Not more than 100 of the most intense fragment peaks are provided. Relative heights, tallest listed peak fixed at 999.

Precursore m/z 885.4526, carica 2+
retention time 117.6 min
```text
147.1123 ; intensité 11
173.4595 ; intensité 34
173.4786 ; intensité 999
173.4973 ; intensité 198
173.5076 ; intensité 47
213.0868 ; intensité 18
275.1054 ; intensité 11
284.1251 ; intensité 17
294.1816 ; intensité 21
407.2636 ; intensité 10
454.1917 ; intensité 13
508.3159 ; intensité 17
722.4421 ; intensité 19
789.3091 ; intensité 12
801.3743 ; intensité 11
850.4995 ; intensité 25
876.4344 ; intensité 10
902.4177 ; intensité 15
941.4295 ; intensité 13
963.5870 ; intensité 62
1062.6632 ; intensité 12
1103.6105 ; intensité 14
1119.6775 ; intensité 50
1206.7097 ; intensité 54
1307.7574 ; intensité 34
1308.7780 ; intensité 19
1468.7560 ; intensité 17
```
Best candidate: ETAC(cm)TSGVLQTLTLFK
Conf.: 99%
Molecular formula: C77H128N18O27S
Calculated monoisotopic mass: 1768.8917 Da
Explained intensity: 22%
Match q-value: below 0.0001
Order taken from the database: E1-A3, T11-L12
Ions assigned: 147.1123 y1+ | 213.0868 b2-H2O+ | 284.1251 b3-H2O+ | 294.1816 y2+ | 407.2636 y3+ | 508.3159 y4+ | 722.4421 y6+ | 789.3091 b8-H2O+ | 850.4995 y7+ | 876.4344 precursor-H2O++ | 963.5870 y8+ | 1062.6632 y9+ | 1119.6775 y10+ | 1206.7097 y11+ | 1307.7574 y12+ | 1468.7560 y13+

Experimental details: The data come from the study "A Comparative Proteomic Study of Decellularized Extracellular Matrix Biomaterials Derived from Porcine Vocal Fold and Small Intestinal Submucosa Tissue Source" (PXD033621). This one is from Sus scrofa. Conditions of this sample: material: vocal fold; treatment: native (not decellularized). Digestion was done with trypsin. The experiment used Orbitrap Fusion as its mass spectrometer.